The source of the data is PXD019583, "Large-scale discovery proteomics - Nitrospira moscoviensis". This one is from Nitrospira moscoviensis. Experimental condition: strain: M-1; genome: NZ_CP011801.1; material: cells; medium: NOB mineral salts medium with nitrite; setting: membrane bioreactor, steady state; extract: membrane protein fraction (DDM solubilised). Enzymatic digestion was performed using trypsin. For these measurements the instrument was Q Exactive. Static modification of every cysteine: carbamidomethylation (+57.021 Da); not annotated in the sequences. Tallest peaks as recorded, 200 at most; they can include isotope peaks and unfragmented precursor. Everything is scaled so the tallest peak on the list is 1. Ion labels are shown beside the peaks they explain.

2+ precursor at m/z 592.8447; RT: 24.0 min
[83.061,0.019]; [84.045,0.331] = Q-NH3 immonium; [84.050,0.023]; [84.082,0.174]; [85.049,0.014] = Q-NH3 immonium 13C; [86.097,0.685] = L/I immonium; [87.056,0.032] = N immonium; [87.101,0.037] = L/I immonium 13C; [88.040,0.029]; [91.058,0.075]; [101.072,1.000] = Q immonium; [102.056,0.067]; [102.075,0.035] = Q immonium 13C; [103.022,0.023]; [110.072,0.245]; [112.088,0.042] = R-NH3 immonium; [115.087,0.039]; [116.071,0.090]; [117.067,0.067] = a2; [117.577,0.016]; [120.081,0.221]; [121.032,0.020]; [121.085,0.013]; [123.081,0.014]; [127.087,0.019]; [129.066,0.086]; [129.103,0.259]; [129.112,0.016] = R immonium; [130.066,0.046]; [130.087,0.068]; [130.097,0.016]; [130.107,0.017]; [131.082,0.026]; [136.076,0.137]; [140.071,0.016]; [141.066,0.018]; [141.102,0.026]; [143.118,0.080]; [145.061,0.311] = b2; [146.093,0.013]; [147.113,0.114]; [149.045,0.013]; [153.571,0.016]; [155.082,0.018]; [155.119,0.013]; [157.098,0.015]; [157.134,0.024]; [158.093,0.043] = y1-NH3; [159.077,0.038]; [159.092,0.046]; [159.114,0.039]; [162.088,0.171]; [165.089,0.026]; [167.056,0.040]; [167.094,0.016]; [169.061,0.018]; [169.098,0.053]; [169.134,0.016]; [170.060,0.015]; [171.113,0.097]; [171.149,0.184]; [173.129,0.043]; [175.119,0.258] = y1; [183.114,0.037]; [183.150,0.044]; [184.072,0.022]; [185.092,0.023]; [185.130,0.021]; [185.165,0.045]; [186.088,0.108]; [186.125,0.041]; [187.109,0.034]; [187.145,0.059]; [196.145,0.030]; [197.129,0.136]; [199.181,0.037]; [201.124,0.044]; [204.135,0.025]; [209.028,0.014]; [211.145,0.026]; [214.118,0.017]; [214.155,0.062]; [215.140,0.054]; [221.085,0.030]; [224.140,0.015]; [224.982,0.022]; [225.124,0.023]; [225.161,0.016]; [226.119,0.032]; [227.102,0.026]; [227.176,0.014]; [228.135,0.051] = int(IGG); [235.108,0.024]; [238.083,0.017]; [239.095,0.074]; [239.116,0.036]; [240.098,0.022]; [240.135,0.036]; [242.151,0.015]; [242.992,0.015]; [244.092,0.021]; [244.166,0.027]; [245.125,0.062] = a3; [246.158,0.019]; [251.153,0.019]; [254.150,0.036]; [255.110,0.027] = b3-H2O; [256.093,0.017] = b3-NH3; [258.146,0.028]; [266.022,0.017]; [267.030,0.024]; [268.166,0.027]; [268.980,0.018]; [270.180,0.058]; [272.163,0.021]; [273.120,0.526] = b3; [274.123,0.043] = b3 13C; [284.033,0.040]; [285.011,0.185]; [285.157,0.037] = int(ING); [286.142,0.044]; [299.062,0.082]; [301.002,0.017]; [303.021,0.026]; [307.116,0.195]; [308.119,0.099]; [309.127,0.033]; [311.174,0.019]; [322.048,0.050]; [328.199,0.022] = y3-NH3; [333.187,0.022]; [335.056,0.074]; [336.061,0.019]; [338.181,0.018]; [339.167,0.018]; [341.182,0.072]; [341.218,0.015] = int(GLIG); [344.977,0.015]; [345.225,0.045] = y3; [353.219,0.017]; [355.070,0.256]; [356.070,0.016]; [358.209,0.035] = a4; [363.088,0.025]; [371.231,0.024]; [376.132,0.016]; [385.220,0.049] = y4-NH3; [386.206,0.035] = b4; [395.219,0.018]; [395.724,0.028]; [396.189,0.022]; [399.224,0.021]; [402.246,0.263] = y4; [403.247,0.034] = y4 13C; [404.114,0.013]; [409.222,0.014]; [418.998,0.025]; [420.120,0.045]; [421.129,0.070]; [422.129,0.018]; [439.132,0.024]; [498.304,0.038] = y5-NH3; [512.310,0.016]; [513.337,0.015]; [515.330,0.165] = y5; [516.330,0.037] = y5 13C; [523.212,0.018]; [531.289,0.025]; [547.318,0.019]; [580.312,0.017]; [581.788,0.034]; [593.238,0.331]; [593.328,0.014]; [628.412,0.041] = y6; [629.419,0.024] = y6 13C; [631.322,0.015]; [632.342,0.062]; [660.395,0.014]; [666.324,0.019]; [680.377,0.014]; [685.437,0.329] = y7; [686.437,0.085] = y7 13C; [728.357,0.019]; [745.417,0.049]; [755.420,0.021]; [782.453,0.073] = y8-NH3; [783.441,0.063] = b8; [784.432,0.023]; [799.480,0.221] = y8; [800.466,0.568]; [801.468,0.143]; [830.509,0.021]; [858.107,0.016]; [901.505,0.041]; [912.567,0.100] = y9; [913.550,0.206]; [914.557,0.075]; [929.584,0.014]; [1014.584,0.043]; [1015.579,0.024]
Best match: SGQINGLIGGLR
Chance of being right: 0.99
Other possibilities: nothing close
Modified residues: none
Elemental formula: C50H89N17O16
Calculated mass: 1183.6673 Da
Intensity explained: 40%
Bond coverage: 9 of 11
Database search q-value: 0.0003
Taxon: Nitrospira moscoviensis
Measured neutral mass: 1183.675 Da